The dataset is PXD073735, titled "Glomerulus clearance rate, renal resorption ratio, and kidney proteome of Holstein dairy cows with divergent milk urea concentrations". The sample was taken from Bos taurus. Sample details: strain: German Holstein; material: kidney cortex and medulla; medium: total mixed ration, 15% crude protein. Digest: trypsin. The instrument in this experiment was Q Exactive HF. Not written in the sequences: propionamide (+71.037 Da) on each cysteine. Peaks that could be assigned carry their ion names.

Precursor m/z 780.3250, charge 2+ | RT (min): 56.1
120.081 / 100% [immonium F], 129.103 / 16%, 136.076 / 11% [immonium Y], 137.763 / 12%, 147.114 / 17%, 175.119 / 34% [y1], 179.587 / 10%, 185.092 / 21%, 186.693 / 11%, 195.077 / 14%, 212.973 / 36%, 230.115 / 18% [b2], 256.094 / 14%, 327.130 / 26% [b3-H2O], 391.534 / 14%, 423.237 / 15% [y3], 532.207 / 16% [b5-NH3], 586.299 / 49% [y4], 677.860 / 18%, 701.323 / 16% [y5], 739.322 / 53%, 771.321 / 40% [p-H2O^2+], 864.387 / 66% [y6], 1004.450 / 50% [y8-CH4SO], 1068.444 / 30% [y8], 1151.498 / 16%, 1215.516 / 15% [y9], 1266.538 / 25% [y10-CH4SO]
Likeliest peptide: QTDFGM[Oxidation]YDYFTR
Confidence in the match: 99%
Mods: oxidation on M6
Precursor mass error: -2.8 ppm
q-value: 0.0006
Neutral mass: 1558.635 Da
Order not shown by the fragments: Q1-T2, G5-M6, F10-T11